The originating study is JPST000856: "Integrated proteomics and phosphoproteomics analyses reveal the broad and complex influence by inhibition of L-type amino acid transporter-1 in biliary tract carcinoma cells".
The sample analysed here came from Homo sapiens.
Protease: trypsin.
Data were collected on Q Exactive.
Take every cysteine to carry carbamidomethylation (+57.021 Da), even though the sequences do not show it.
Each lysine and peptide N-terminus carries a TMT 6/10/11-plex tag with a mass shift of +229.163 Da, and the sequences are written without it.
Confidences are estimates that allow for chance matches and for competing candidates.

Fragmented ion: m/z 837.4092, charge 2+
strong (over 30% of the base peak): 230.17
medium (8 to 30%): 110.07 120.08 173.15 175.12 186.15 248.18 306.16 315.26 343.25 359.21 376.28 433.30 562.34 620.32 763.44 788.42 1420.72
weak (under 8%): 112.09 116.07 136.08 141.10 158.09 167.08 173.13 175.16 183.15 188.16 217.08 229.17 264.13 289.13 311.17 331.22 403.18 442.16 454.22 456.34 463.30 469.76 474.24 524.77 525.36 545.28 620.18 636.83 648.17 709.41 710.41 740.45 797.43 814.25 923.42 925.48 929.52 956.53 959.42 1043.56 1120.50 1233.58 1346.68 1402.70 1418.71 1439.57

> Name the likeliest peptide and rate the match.
ILS[+79.9663]QSTDSLNMR [95%]

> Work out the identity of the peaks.
112.09 is immonium R-NH3; 158.09 is y1-NH3; 175.12 is y1; 230.17 is intact tag; 289.13 is y2-NH3; 306.16 is y2; 315.26 is a1; 343.25 is b1; 403.18 is y3-NH3; 456.34 is b2; 525.36 is b3-H3PO4; 620.32 is y5; 740.45 is b5-H3PO4; 788.42 is parent-H3PO4++; 923.42 is y8; 956.53 is b7-H3PO4; 1043.56 is b8-H3PO4; 1120.50 is y10-H3PO4; 1233.58 is y11-H3PO4

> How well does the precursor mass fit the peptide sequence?
Computed m/z 837.4102, giving -1.2 ppm error.

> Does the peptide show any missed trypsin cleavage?
No site was missed.